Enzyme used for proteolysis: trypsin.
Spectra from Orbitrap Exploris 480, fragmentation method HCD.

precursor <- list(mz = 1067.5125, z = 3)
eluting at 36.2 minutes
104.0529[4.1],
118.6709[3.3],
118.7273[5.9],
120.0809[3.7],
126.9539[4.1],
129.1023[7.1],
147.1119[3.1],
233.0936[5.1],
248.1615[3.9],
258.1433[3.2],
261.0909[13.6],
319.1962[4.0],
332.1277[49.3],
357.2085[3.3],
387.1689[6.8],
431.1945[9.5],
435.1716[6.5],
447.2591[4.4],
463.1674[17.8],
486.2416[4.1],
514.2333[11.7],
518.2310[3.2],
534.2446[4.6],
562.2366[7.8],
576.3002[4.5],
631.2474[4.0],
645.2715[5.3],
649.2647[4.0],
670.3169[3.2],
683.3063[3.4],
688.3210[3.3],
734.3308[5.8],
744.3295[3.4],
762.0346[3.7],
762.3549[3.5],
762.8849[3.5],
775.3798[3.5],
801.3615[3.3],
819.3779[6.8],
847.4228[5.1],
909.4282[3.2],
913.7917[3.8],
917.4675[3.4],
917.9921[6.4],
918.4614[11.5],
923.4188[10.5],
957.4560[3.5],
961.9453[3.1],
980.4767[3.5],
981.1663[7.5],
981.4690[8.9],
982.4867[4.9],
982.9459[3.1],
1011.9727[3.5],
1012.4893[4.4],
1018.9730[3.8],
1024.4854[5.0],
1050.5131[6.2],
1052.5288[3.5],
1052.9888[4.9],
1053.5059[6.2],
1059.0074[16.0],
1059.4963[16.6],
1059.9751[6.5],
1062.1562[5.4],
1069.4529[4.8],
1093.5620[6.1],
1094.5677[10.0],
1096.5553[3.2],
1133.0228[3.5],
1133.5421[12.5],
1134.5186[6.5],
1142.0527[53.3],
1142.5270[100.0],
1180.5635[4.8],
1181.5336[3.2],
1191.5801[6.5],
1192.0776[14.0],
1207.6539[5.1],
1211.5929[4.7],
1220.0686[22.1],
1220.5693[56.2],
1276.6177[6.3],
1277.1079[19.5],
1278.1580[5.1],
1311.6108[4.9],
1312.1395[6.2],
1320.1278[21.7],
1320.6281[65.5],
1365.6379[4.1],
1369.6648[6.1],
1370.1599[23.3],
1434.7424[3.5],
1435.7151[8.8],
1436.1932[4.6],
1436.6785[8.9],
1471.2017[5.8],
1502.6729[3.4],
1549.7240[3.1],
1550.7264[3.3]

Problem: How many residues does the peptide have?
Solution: 29 residues in total.

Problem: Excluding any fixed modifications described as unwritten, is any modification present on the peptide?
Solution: No, none to report.

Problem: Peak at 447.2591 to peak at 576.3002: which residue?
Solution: The difference is 129.0411, which corresponds to glutamate (E), residue mass 129.0426.

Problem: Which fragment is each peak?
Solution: 147.1119 y1 +K; 248.1615 y2 +T; 319.1962 y3 +A; 447.2591 y4 +Q; 576.3002 y5 +E; 923.4188 y8 +SME; 1180.5635 y10 +EK; 1365.6379 y12 +NA; 683.3063 y12²⁺; 1436.6785 y13 +A; 1549.7240 y14 +I; 775.3798 y14²⁺; 1011.9727 y18²⁺; 1142.0527 y20²⁺ +PY; 1191.5801 y21²⁺ +V; 1220.0686 y22²⁺ +G; 1276.6177 y23²⁺ +L; 1320.1278 y24²⁺ +S; 1369.6648 y25²⁺ +V; 261.0909 b2 +ME; 332.1277 b3 +A; 463.1674 b4 +M; 562.2366 b5 +V; 649.2647 b6 +S; 762.3549 b7 +L; 819.3779 b8 +G; 918.4614 b17²⁺; 129.1023 y1-H2O; 688.3210 y6-NH3; 1133.0228 y20-H2O²⁺; 1133.5421 y20-NH3²⁺; 1211.5929 y22-NH3²⁺; 1311.6108 y24-NH3²⁺; 631.2474 b6-H2O; 744.3295 b7-H2O; 801.3615 b8-H2O; 909.4282 b17-H2O²⁺; 233.0936 a2; 435.1716 a4; 534.2446 a5; 258.1433 int SLG; 431.1945 int EAMV; 734.3308 int PYTKED; 104.0529 imm. M; 1192.0776 y21²⁺+i; 1220.5693 y22²⁺+i; 1320.6281 y24²⁺+i; 1550.7264 y14+i

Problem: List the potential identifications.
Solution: MEAMVSLGVPYTKEDIANAEKSMEEQATK
Estimated probability: 0.99

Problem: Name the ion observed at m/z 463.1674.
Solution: It is b4 at m/z 463.1674: the first 4 residues (MEAM), charge 1+.

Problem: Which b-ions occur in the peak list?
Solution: b2, b3, b4, b5, b6, b7, b8 and b17.

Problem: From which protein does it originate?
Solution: cytochrome-c oxidase (Celly_2050, F0RE97, Cellulophaga lytica), residues 641 to 669.